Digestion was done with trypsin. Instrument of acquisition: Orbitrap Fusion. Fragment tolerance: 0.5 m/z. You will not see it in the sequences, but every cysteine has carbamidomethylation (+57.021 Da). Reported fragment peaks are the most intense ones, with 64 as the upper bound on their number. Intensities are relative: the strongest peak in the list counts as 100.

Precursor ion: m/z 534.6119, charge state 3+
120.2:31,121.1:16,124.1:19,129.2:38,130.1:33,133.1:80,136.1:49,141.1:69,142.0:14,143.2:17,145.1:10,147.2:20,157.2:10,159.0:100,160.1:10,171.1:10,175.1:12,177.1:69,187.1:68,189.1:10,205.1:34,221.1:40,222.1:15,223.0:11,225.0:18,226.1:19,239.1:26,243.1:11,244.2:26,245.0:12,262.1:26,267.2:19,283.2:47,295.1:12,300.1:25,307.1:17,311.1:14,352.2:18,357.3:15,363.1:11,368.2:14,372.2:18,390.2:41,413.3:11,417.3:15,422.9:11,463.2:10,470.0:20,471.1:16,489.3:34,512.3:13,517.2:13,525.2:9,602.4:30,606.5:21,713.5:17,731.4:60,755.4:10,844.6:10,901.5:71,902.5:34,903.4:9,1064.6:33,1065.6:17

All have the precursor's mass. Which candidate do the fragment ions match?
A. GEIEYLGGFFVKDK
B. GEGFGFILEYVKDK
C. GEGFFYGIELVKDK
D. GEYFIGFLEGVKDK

The answer is C. A count of matched b and y ions gives 7 for A, 8 for B, 14 for C and 6 for D.

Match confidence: 99%
Identified fragments: 120.2 = immonium F, 129.2 = y1-H2O, 136.1 = immonium Y, 147.2 = y1, 159.0 = a2, 187.1 = b2, 226.1 = b3-H2O, 244.2 = b3 or y2-H2O, 262.1 = y2, 363.1 = a4, 372.2 = y3-H2O, 390.2 = y3, 422.9 = y7++, 489.3 = y4, 602.4 = y5, 606.5 = y10++, 731.4 = y6, 844.6 = y7, 901.5 = y8, 902.5 = y8 iso1, 1064.6 = y9, 1065.6 = y9 iso1